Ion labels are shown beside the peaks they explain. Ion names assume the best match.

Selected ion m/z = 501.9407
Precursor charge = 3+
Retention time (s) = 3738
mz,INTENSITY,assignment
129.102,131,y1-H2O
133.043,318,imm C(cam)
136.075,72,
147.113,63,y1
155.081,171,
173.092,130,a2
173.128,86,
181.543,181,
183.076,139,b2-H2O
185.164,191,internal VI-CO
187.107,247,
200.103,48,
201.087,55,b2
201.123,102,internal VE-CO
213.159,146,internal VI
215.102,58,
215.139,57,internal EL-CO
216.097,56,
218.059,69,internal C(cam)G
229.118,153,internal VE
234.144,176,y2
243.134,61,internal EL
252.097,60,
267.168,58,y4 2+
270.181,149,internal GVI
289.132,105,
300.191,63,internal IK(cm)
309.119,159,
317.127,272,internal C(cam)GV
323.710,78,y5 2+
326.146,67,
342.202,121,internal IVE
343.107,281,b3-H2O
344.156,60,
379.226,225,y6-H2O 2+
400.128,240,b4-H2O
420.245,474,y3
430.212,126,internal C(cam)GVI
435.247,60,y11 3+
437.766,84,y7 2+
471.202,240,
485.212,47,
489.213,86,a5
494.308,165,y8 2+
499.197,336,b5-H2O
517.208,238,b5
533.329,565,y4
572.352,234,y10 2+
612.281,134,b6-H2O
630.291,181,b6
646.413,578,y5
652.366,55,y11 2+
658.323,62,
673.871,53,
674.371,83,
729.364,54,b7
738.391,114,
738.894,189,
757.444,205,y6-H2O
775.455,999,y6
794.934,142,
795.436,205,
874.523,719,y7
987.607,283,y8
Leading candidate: EAC(cam)GVIVELIK(cm)SK
Confidence: 75%

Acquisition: Species sampled: Homo sapiens. Recorded for this sample: strain: JVM2; material: nuclear protein extract; genotype: BioID2-SOX11 fusion; treatment: doxycycline 0.1 ug/mL and biotin 50 uM; time: 24 h; extract: streptavidin pull-down of biotinylated proteins. The proteins were cleaved with trypsin. Instrument = Orbitrap Fusion Lumos; fragmentation = HCD.